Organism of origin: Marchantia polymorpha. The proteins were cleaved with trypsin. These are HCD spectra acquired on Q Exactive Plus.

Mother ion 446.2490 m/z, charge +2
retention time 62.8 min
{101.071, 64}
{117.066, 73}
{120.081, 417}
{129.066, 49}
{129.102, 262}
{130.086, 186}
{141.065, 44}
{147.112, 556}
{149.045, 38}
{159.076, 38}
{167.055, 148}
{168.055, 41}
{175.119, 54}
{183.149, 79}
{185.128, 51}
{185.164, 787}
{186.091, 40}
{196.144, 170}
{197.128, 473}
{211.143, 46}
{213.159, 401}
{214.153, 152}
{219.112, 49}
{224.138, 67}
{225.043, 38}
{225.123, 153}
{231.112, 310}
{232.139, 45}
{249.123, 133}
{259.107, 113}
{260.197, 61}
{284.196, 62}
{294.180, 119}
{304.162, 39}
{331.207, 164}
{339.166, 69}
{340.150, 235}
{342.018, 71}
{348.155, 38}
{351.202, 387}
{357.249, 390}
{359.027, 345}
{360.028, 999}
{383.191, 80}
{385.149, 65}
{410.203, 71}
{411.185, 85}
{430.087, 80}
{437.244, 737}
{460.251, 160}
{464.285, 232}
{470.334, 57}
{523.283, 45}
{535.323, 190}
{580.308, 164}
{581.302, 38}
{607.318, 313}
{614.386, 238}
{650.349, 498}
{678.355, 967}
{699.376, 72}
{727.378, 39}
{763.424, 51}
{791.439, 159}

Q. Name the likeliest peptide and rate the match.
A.
#1 QLDALGFK - 99%

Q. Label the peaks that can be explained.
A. 101.071: a1; 120.081: immonium F; 129.102: y1-18; 130.086: y1-17; 147.112: y1; 214.153: a2; 224.138: b2-18; 225.123: b2-17; 294.180: y2; 339.166: b3-18; 340.150: b3-17; 351.202: y3; 410.203: b4-18; 411.185: b4-17; 437.244: precursor-18(2+); 464.285: y4; 523.283: b5-18; 535.323: y5; 580.308: b6-18; 650.349: y6; 727.378: b7-18